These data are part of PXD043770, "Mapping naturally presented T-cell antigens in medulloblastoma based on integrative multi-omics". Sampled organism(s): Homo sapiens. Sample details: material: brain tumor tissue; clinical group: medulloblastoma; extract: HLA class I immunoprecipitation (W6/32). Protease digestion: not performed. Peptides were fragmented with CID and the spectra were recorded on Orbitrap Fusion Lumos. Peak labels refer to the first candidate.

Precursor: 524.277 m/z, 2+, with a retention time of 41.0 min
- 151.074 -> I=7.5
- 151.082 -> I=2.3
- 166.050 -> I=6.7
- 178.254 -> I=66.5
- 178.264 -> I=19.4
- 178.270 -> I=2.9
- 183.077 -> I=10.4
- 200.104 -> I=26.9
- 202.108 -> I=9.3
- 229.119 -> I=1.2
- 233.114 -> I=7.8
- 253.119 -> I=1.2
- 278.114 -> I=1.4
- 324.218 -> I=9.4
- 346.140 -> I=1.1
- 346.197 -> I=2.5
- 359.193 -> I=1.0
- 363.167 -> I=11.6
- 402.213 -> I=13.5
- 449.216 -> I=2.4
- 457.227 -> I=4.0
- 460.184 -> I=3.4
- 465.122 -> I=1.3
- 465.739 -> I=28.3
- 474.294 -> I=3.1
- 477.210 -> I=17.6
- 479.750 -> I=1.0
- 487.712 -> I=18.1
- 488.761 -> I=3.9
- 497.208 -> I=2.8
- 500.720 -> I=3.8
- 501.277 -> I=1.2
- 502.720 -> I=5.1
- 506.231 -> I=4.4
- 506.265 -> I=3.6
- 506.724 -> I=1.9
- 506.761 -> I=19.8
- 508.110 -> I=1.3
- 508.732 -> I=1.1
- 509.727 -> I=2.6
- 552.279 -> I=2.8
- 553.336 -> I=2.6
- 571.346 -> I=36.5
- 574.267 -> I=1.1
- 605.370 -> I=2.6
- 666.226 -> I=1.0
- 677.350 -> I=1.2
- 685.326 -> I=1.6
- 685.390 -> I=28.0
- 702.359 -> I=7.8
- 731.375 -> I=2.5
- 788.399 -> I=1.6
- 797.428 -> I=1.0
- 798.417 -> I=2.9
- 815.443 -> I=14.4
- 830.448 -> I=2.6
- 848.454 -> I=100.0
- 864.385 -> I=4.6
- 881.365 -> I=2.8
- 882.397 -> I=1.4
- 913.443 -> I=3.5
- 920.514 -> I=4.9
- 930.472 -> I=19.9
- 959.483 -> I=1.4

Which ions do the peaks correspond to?
y7 (848.454) | y5 (571.346) | b8²⁺ (465.739) | y6 (685.390) | b2 (200.104) | b8 (930.472) | b4 (477.210) | b7 (815.443) | b3 (363.167) | b2-NH3 (183.077) | b6 (702.359) | y2 (233.114) | b8-NH3²⁺ (457.227) | y8²⁺ (488.761) | b8-NH3 (913.443) | b4-NH3 (460.184) | y4 (474.294) | b7-NH3 (798.417) | y5-H2O (553.336) | y7-H2O (830.448) | y3 (346.197) | a4 (449.216) | b6-NH3 (685.326) | y8-NH3 (959.483) | YN internal (278.114) | LD internal (229.119) | b5 (574.267) | b3-NH3 (346.140) | b7-H2O (797.428) | y8-H2O²⁺ (479.750)

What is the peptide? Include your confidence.
AQYNPKLDV (confident, 99%)

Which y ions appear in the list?
y2, y3, y4, y5, y6, y7 and y8.

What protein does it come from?
Phosphatidylinositol 3-kinase regulatory subunit gamma (PIK3R3, Q92569), residues 146 to 154 (other genes whose proteins hold it: 1).

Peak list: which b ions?
b2, b3, b4, b5, b6, b7 and b8.

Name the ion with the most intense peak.
It is y7 at m/z 848.454: the last 7 residues (YNPKLDV), charge 1+.